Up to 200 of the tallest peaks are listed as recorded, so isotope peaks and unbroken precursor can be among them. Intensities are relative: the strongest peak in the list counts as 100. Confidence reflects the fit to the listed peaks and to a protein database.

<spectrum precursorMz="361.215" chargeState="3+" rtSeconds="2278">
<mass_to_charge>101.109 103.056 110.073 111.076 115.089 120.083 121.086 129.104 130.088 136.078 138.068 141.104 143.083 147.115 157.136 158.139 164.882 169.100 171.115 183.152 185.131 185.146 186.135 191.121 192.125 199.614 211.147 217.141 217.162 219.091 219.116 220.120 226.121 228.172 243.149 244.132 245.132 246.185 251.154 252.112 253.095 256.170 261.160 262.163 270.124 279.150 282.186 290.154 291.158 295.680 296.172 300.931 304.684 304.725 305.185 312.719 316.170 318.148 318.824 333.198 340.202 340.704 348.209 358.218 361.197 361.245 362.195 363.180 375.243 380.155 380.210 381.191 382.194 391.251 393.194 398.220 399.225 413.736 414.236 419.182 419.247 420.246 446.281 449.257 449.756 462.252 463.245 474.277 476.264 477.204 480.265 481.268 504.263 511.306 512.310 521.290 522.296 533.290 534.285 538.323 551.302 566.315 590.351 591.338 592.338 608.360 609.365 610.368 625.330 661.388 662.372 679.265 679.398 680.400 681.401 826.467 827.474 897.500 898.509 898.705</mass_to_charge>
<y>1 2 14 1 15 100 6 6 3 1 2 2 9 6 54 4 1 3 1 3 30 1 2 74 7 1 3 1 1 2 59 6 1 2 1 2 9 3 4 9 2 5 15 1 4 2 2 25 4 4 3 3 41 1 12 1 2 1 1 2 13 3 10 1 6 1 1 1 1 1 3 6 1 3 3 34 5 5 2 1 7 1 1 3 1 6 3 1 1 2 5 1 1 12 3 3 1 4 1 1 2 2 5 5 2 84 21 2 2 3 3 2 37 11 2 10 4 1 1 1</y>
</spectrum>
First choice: LAAFAPLHNK [near certain]
Elemental formula: C51H80N14O12 | Calculated mass: 1080.6080 Da | Explained intensity: 89% | Backbone bonds with an ion: 8 of 9 | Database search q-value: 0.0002 | Source protein: Acetate kinase (ackA, A0A1D2LLN0) | Species: Brochothrix thermosphacta | Neutral mass: 1080.623 Da | Stretches of unproven order: L1-A2
Labelled peaks: 147.115: y1 | 261.160: y2 | 398.220: y3 | 199.614: y3 2+ | 511.306: y4 | 608.360: y5 | 304.684: y5 2+ | 679.398: y6 | 340.202: y6 2+ | 826.467: y7 | 413.736: y7 2+ | 897.500: y8 | 449.257: y8 2+ | 185.131: b2 | 256.170: b3 | 474.277: b5 | 129.104: y1-H2O | 130.088: y1-NH3 | 243.149: y2-H2O | 244.132: y2-NH3 | 380.210: y3-H2O | 381.191: y3-NH3 | 591.338: y5-NH3 | 296.172: y5-NH3 2+ | 662.372: y6-NH3 | 476.264: y9-NH3 2+ | 157.136: a2 | 228.172: a3 | 446.281: a5 | 115.089: int AA-CO | 141.104: int AP-CO | 143.083: int AA | 169.100: int AP | 183.152: int PL-CO | 191.121: int AF-CO | 211.147: int PL | 219.116: int AF | 251.154: int LH | 252.112: int HN | 282.186: int APL | 290.154: int AAF | 316.170: int FAP | 348.209: int PLH | 419.247: int APLH | 462.252: int PLHN | 101.109: immonium K | 110.073: immonium H | 120.083: immonium F | 111.076: immonium H isotope | 121.086: immonium F isotope | 158.139: a2 isotope | 186.135: b2 isotope | 192.125: int AF-CO isotope | 220.120: int AF isotope | 262.163: y2 isotope | 291.158: int AAF isotope | 305.185: y5 2+ isotope | 340.704: y6 2+ isotope | 382.194: y3-NH3 isotope | 399.225: y3 isotope | 414.236: y7 2+ isotope | 449.756: y8 2+ isotope | 512.310: y4 isotope | 592.338: y5-NH3 isotope | 609.365: y5 isotope | 610.368: y5 2nd isotope | 680.400: y6 isotope | 681.401: y6 2nd isotope | 827.474: y7 isotope | 898.509: y8 isotope

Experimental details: Experimental condition: material: bacterial cells; medium: meat simulation medium; time: exponential growth phase. Proteolytic enzyme: trypsin. Spectra were recorded on Q Exactive HF-X using HCD fragmentation.